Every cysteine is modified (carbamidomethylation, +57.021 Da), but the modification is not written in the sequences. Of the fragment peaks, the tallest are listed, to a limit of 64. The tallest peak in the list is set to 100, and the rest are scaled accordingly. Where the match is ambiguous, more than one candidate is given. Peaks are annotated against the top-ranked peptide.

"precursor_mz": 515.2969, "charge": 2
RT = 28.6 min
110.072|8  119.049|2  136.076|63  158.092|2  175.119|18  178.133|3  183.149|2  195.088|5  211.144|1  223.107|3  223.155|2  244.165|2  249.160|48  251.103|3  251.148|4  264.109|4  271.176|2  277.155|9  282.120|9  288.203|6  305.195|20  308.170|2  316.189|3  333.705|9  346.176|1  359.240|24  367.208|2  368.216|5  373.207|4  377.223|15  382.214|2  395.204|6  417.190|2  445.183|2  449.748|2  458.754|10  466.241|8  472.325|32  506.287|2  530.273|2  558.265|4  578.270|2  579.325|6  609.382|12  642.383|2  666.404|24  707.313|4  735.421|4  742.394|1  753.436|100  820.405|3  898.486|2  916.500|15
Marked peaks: 175.12 y1, 288.20 y2, 359.24 y3, 472.33 y4, 609.38 y5, 305.20 y5++, 666.40 y6, 333.71 y6++, 753.44 y7, 377.22 y7++, 916.50 y8, 458.75 y8++, 277.16 b2, 558.27 b5, 742.39 b7, 158.09 y1-NH3, 271.18 y2-NH3, 735.42 y7-H2O, 368.22 y7-H2O++, 898.49 y8-H2O, 449.75 y8-H2O++, 346.18 b3-H2O, 249.16 a2, 530.27 a5, 506.29 precursor-H2O++, 195.09 internal-GH, 223.11 internal-YS-CO, 223.16 internal-HL-CO, 251.10 internal-YS, 251.15 internal-HL, 264.11 internal-SGH-H2O, 282.12 internal-SGH, 308.17 internal-GHL, 395.20 internal-SGHL, 445.18 internal-YSGH, 110.07 imm(H), 136.08 imm(Y)
Top candidate: LYSGHLALR (confidence 0.99)
Mods: none
Precursor mass error: +2.5 ppm
Matched intensity: 90%
Species: Homo sapiens
Measured neutral mass: 1028.579 Da
Order not fixed by the main ion series: none

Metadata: The biological source of the sample is Homo sapiens. The technique used to fragment the peptides was HCD.